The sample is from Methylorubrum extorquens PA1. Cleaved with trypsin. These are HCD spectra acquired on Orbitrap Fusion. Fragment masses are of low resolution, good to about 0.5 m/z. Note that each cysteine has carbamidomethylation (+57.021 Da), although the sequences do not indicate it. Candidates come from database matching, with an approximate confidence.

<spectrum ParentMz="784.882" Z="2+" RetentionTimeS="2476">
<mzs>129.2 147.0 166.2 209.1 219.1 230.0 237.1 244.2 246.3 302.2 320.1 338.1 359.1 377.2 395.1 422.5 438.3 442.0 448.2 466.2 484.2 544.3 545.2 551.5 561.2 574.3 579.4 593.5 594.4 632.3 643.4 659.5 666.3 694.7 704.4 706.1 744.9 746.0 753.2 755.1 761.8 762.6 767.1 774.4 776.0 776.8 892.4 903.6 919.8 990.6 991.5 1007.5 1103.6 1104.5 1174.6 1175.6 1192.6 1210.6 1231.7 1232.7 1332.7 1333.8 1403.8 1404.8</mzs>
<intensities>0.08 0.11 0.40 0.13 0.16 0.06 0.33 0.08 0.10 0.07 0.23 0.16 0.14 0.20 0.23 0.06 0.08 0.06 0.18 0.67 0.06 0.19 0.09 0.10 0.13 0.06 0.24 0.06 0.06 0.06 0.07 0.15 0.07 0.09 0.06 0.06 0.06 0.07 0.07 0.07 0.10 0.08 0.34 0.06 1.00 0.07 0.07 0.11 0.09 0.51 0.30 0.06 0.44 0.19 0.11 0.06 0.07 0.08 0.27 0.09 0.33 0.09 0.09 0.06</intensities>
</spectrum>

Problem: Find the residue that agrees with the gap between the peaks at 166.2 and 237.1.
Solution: The distance between the peaks is 70.9, which fits the residue mass of alanine (A), 71.0.

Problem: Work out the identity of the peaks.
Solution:
  147.0 y1
  246.3 y2
  359.1 y3
  544.3 y5
  659.5 y6
  774.4 y7
  903.6 y8
  990.6 y9
  1103.6 y10
  1174.6 y11
  1231.7 y12
  1332.7 y13
  1403.8 y14
  166.2 b1
  237.1 b2
  338.1 b3
  395.1 b4
  466.2 b5
  579.4 b6
  666.3 b7
  1210.6 b12
  129.2 y1-H2O
  219.1 b2-H2O
  320.1 b3-H2O
  377.2 b4-H2O
  448.2 b5-H2O
  561.2 b6-H2O
  892.4 b9-H2O
  1007.5 b10-H2O
  1192.6 b12-H2O
  209.1 a2
  438.3 a5
  551.5 a6
  776.0 p-H2O++
  545.2 y5 isotope
  991.5 y9 isotope
  1104.5 y10 isotope
  1175.6 y11 isotope
  1232.7 y12 isotope
  1333.8 y13 isotope

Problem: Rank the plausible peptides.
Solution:
* (fo)-HATGAISEDDGQLVK (confidence 0.90)

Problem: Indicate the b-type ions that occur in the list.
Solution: b1, b2, b3, b4, b5, b6, b7 and b12.

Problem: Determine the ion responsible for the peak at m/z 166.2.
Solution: m/z 166.2 corresponds to b1, i.e. the first residue (H), charge 1+.

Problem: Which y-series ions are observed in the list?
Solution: y1, y2, y3, y5, y6, y7, y8, y9, y10, y11, y12, y13 and y14.